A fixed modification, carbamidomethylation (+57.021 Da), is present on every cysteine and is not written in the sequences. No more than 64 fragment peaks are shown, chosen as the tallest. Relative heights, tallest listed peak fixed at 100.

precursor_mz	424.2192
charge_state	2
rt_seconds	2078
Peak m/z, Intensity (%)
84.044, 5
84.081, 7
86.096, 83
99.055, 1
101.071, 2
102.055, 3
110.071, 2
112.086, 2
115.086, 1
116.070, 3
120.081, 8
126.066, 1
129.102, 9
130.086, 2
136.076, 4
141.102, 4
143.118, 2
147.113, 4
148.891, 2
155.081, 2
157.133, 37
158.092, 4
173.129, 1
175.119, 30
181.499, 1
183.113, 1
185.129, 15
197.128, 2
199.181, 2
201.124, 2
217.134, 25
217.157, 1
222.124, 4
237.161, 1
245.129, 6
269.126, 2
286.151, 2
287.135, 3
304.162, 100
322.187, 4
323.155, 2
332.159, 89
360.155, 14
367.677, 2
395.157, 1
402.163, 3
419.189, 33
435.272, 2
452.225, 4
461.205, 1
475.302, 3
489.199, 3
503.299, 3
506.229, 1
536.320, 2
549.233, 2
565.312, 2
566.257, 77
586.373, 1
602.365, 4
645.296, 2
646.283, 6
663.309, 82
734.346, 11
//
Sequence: IAPFDER [99%]
Modifications: none
Error: +0.3 ppm
Bond coverage: 6 of 6
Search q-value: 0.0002
Measured neutral mass: 846.424 Da
Order not fixed by the main ion series: none
Labelled peaks: {"immonium E-H2O": 84.044, "immonium L/I": 86.096, "immonium E": 102.055, "immonium R-NH3": 112.086, "immonium F": 120.081, "a2": 157.133, "y1-NH3": 158.092, "y1": 175.119, "b2": 185.129, "int. PF-CO": 217.134, "int. PF": 245.129, "y2-H2O": 286.151, "y2-NH3": 287.135, "y2": 304.162, "y5-H2O²⁺": 323.155, "y5²⁺": 332.159, "int. PFD": 360.155, "y6²⁺": 367.677, "y3-NH3": 402.163, "y3": 419.189, "int. PFDE": 489.199, "y4-NH3": 549.233, "y4": 566.257, "y5-H2O": 645.296, "y5-NH3": 646.283, "y5": 663.309, "y6": 734.346}

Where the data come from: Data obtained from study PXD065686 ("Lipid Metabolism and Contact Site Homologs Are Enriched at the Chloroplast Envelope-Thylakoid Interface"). This one is from Lathyrus oleraceus. Experimental condition: material: chloroplast membrane fraction; extract: sucrose gradient membrane fraction, in-gel tryptic digest. The proteins had been digested by trypsin. Acquisition was done on Orbitrap Eclipse.